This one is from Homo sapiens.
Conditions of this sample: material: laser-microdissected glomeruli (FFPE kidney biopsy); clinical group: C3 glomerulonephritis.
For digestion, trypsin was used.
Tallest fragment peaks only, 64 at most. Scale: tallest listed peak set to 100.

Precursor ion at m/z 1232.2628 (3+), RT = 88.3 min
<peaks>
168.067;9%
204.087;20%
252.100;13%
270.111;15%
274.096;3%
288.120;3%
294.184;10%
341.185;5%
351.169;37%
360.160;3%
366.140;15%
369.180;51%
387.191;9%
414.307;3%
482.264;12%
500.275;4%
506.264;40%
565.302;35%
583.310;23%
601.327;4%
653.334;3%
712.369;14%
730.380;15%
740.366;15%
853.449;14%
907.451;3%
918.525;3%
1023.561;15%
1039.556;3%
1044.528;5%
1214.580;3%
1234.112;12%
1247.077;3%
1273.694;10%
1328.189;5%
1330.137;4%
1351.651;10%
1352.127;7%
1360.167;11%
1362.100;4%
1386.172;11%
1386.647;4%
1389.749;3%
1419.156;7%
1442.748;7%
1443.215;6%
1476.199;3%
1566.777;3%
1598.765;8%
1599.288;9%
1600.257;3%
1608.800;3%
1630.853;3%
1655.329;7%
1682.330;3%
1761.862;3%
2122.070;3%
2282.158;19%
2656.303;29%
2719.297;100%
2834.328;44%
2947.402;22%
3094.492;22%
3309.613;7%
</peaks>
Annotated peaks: b2-H2O+ 270.111; b2+ 288.120; y2+ 294.184; internal-FPD 360.160; b3-H2O+ 369.180; b3+ 387.191; b4-H2O+ 482.264; b4+ 500.275; y4+ 506.264; b5-H2O+ 583.310; b5+ 601.327; y5+ 653.334; b6-H2O+ 730.380; y6+ 740.366; y7+ 853.449; y9+ 1023.561; y11+ 1273.694; y24-NH3++ 1351.651; y24++ 1360.167; y14+ 1630.853; y24+ 2719.297; y25+ 2834.328; y26+ 2947.402; y27+ 3094.492
Proposed peptide: (cam)-ETVLTFIDPEGSEVDM(ox)VEEIDHIGIISFPDFK
How sure: 0.40
Runners-up: E(cam)TVLTFIDPEGSEVDM(ox)VEEIDHIGIISFPDFK, 0.15; (cam)-ETVLTFIDP(ox)EGSEVDMVEEIDHIGIISFPDFK, 0.10
The site of the modification is ambiguous.
Measured neutral mass: 3693.767 Da